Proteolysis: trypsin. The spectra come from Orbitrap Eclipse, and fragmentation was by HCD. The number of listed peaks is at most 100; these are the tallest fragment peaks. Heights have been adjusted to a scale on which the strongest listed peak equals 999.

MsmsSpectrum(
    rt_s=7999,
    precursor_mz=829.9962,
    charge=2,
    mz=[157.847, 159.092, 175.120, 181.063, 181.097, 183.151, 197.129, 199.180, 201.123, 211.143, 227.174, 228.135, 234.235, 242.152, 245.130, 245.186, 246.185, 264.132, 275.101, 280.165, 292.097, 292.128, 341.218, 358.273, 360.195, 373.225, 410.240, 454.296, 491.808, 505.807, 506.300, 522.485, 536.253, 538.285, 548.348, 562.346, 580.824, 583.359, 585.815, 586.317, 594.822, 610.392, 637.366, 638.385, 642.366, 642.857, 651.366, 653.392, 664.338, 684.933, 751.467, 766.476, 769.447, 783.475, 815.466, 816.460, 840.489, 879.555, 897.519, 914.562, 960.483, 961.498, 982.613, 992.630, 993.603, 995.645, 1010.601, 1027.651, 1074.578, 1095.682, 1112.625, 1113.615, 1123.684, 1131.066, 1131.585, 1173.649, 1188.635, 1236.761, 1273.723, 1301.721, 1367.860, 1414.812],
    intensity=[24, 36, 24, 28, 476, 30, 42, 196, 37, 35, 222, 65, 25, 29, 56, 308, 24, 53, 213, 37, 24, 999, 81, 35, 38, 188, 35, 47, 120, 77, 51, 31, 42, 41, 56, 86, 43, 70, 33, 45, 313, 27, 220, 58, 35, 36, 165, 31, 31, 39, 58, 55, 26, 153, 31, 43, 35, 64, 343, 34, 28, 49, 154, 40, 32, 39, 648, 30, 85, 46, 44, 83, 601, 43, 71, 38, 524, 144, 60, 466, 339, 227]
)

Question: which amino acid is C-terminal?
L/I = leucine or isoleucine.

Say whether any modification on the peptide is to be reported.
No, nothing to report.

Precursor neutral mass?
1657.978 Da [(m/z − 1.00728) × 2].

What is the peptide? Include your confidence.
YQPFKPLSIGGIIIL (0.99)

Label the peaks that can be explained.
183.151 -> internal-PL-CO | 201.123 -> internal-LS | 211.143 -> internal-PL | 227.174 -> y(2)-H2O | 228.135 -> internal-IGG | 245.130 -> internal-PF | 245.186 -> y(2) | 264.132 -> a(2) | 275.101 -> b(2)-NH3 | 292.128 -> b(2) | 341.218 -> internal-IGGI | 358.273 -> y(3) | 373.225 -> internal-PFK | 536.253 -> b(4) | 583.359 -> internal-PFKPL | 585.815 -> b(11)-H2O++ | 586.317 -> b(11)-NH3++ | 594.822 -> b(11)++ | 642.366 -> b(12)-H2O++ | 642.857 -> b(12)-NH3++ | 651.366 -> b(12)++ | 664.338 -> b(5) | 961.498 -> b(8) | 995.645 -> y(10) | 1074.578 -> b(9) | 1113.615 -> b(10)-H2O | 1188.635 -> b(11) | 1273.723 -> a(12) | 1301.721 -> b(12) | 1367.860 -> y(13) | 1414.812 -> b(13)

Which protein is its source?
26S proteasome non-ATPase regulatory subunit 1 (LOC100760261, A0A8C2MWM2), residues 900 to 914 (shared; other genes: 1).